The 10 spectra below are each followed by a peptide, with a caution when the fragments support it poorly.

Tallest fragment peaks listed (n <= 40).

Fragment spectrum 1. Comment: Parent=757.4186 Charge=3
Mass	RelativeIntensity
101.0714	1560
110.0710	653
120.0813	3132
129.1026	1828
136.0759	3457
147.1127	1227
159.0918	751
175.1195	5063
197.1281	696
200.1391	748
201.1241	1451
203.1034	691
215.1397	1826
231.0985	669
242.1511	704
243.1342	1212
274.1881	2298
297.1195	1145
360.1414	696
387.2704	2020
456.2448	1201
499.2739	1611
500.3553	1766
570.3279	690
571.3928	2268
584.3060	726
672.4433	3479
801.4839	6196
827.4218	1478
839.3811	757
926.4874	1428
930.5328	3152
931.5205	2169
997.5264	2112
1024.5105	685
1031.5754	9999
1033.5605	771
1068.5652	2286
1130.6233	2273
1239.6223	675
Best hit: VGDALQSVGVAAAVTEETALLVR via the M+1 peak
Probability: 0.99
Could also be: n/a
PTMs: none
Calculated monoisotopic mass: 2268.2325 Da
Explained intensity: 71%
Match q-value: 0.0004
Species: Trypanosoma brucei
Observed mass: 2269.234 Da (M+1 peak)
Fragment assignments:
175.1195: y1
274.1881: y2
387.2704: y3
500.3553: y4
571.3928: y5
672.4433: y6
801.4839: y7
930.5328: y8
1031.5754: y9
1130.6233: y10
456.2448: b5
584.3060: b6
827.4218: b9
926.4874: b10
997.5264: b11
1068.5652: b12
129.1026: a2
201.1241: VT internal
203.1034: TE-CO internal
231.0985: TE internal
242.1511: LQ internal
360.1414: TEE internal
101.0714: Q immonium

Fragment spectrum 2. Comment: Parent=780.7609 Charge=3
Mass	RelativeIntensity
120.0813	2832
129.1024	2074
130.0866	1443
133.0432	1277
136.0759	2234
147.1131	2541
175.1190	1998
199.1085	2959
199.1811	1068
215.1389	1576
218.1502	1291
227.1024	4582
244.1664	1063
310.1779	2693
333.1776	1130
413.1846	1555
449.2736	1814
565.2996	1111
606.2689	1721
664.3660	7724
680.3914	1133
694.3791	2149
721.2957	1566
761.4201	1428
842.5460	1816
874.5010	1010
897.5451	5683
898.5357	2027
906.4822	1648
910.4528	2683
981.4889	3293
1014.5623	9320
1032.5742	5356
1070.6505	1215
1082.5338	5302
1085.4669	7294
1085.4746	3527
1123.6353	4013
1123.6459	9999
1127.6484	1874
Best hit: PPEQIVPIGTLLTASEGDLVYK
Probability: 0.98
Could also be: n/a
PTMs: none
Calculated monoisotopic mass: 2339.2624 Da
Explained intensity: 52%
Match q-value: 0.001
Species: Trypanosoma brucei
Observed mass: 2339.261 Da
Fragment assignments:
147.1131: y1
310.1779: y2
694.3791: y6
910.4528: y8
981.4889: y9
1082.5338: y10
565.2996: b5
664.3660: b6
761.4201: b7
874.5010: b8
1032.5742: b10
129.1024: y1-H2O
130.0866: y1-NH3
1014.5623: b10-H2O
1127.6484: b11-H2O
199.1085: PE-CO internal
215.1389: TL internal
227.1024: PE internal
136.0759: Y immonium

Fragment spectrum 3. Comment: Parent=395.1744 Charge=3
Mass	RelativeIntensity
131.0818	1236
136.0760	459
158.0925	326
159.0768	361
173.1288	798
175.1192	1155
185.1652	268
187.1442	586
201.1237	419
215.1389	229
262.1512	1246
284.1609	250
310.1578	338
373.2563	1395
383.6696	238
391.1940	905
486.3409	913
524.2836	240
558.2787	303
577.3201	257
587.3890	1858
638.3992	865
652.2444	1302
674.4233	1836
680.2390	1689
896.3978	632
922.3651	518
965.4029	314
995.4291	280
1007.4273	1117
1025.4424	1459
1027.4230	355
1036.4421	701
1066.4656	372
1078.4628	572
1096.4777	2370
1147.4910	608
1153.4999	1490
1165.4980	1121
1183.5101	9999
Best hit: unassigned
Observed mass: 1182.501 Da

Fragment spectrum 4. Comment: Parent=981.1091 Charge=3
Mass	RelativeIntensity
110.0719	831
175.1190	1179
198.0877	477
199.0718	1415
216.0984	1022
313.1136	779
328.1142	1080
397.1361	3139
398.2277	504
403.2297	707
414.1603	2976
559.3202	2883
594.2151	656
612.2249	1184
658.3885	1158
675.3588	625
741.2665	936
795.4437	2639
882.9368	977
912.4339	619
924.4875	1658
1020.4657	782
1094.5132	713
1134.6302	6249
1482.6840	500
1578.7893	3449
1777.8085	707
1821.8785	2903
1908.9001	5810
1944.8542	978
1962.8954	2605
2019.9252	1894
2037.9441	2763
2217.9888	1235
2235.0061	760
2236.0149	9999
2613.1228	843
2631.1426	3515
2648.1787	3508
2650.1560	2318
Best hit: ARQSNMSEESGGEGGDTNPLEHVGVVER
Probability: 0.90
Could also be: n/a
PTMs: none
Calculated monoisotopic mass: 2940.3268 Da
Explained intensity: 60%
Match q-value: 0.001
Species: Trypanosoma brucei
Observed mass: 2940.305 Da
Fragment assignments:
175.1190: y1
403.2297: y3
559.3202: y5
658.3885: y6
795.4437: y7
398.2277: y7++
924.4875: y8
1134.6302: y10
675.3588: y12++
1578.7893: y15
882.9368: y17++
1821.8785: y18
1908.9001: y19
2037.9441: y20
2019.9252: y20-H2O
2236.0149: y22-H2O
198.0877: QS-H2O internal
216.0984: QS internal
110.0719: H immonium

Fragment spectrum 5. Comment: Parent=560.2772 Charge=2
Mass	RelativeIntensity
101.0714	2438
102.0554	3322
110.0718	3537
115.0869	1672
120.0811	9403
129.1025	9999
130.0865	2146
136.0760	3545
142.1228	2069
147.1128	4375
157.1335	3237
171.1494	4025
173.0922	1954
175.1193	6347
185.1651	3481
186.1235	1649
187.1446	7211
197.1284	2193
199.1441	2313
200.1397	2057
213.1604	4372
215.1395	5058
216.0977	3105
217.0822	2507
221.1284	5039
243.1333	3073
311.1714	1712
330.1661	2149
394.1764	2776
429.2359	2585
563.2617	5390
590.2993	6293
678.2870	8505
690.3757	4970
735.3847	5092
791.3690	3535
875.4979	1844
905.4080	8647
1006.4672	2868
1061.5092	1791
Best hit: ITNLDVC[Carbamidomethyl]T[Formyl]R
Probability: 0.90
Could also be: n/a
PTMs: carbamidomethylation on C7 and formylation on T8
Calculated monoisotopic mass: 1118.5390 Da
Explained intensity: 33%
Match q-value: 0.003
Species: Trypanosoma brucei
Observed mass: 1118.540 Da
Fragment assignments:
175.1193: y1
563.2617: y4
678.2870: y5
791.3690: y6
905.4080: y7
1006.4672: y8
215.1395: b2
197.1284: b2-H2O
311.1714: b3-H2O
187.1446: a2

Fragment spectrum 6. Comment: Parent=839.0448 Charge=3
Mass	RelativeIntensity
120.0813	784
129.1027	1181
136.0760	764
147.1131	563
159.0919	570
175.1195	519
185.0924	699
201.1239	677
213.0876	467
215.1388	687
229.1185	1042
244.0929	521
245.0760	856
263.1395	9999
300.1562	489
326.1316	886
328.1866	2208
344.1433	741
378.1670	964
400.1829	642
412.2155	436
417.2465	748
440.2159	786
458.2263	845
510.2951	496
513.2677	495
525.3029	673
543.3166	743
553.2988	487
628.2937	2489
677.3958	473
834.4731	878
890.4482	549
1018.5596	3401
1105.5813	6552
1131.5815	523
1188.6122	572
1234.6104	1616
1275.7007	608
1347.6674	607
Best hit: EDVASGSVHQGK[Biotin]GM[Oxidation]PSTNIDPF
Probability: 0.35
Could also be: n/a
Observed mass: 2514.113 Da
Fragment assignments:
263.1395: y2
378.1670: y3
245.0760: b2
344.1433: b3
326.1316: b3-H2O
400.1829: PSTN internal
440.2159: NIDP internal
513.2677: PSTNI internal
628.2937: PSTNID internal
120.0813: F immonium

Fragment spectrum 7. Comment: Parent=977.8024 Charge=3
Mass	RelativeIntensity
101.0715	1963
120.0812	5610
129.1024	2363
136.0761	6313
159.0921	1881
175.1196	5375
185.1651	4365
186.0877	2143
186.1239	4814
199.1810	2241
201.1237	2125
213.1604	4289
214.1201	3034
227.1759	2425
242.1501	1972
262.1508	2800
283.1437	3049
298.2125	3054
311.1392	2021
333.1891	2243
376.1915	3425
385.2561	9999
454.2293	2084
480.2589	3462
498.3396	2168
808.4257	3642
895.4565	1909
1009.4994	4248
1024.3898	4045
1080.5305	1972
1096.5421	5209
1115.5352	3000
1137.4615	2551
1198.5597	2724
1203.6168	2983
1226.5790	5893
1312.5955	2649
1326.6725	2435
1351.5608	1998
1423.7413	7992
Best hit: SEDERDYSSDIIVTTSQEEFTIPLR via the M+1 peak
Probability: 0.30
Could also be: n/a
Observed mass: 2930.385 Da (M+1 peak)
Fragment assignments:
175.1196: y1
385.2561: y3
498.3396: y4
808.4257: y14-H2O++
101.0715: Q immonium
120.0812: F immonium
136.0761: Y immonium

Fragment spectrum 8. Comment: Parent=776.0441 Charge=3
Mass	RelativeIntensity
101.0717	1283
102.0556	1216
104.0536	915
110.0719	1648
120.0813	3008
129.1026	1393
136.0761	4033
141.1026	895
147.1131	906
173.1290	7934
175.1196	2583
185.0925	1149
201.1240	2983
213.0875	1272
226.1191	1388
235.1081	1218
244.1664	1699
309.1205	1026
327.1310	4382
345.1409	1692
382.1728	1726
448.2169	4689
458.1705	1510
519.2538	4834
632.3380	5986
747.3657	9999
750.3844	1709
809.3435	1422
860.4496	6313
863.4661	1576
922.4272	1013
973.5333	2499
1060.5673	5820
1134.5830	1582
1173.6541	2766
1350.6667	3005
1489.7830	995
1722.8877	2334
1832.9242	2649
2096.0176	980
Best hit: ETNMQC[Carbamidomethyl]FGK[Carbamidomethyl]LSLIDLAGSER
Probability: 0.70
Could also be: n/a
Observed mass: 2325.110 Da
Fragment assignments:
175.1196: y1
448.2169: y4
519.2538: y5
632.3380: y6
747.3657: y7
860.4496: y8
973.5333: y9
1060.5673: y10
1173.6541: y11
1722.8877: y15
2096.0176: y18
345.1409: b3
1832.9242: y16-H2O
213.0875: b2-H2O
327.1310: b3-H2O
458.1705: b4-H2O
102.0556: a1
173.1290: LS-CO internal
201.1240: LS internal
101.0717: Q immonium
104.0536: M immonium
120.0813: F immonium

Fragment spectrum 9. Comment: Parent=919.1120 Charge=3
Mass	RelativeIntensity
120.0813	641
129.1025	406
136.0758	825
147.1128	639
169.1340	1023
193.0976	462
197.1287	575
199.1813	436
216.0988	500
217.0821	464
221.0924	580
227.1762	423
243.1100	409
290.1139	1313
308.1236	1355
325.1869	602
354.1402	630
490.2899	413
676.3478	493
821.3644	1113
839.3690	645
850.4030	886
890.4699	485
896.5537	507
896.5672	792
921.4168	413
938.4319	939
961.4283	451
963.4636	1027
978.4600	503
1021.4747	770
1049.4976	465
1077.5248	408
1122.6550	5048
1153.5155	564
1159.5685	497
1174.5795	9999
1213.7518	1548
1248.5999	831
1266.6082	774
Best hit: QGGQFGTYVTNLSEVPVQC[Propionamide]ADEITK
Probability: 0.70
Could also be: n/a
Observed mass: 2754.314 Da
Fragment assignments:
147.1128: y1
490.2899: y4
676.3478: y6
850.4030: y7
978.4600: y8
1077.5248: y9
1174.5795: y10
243.1100: b3
839.3690: b8
938.4319: b9
1153.5155: b11
1266.6082: b12
129.1025: y1-H2O
961.4283: y8-NH3
354.1402: b4-NH3
821.3644: b8-H2O
921.4168: b9-NH3
1021.4747: b10-H2O
1248.5999: b12-H2O
169.1340: VP-CO internal
197.1287: VP internal
216.0988: TN internal
217.0821: SE internal
325.1869: PVQ internal
120.0813: F immonium
136.0758: Y immonium

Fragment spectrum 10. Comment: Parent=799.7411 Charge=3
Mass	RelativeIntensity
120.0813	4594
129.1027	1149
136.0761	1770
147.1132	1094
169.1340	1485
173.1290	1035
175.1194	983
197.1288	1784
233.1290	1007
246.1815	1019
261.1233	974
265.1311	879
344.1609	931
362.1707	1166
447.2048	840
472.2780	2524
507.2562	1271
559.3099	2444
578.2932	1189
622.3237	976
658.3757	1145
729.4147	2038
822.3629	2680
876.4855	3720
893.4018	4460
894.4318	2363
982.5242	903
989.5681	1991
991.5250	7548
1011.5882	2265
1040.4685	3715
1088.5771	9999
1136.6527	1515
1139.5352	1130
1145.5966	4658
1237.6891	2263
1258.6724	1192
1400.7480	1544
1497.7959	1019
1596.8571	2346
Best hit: [Formyl]-HVLEADEAFVLGPPPASTSYLR
Probability: 0.80
Could also be: n/a
Observed mass: 2396.201 Da
Fragment assignments:
175.1194: y1
991.5250: y9
1088.5771: y10
1145.5966: y11
1258.6724: y12
265.1311: b2
507.2562: b4
578.2932: b5
822.3629: b7
893.4018: b8
447.2048: b8++
1040.4685: b9
1139.5352: b10
622.3237: y5-NH3
120.0813: F immonium
136.0761: Y immonium

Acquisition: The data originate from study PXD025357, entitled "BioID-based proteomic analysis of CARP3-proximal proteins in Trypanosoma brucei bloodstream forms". Sample: Trypanosoma brucei. Proteins were digested with trypsin. The experiment used Q Exactive as its mass spectrometer. Multiply charged fragments may be listed at their singly charged m/z, since the data were charge-deconvoluted.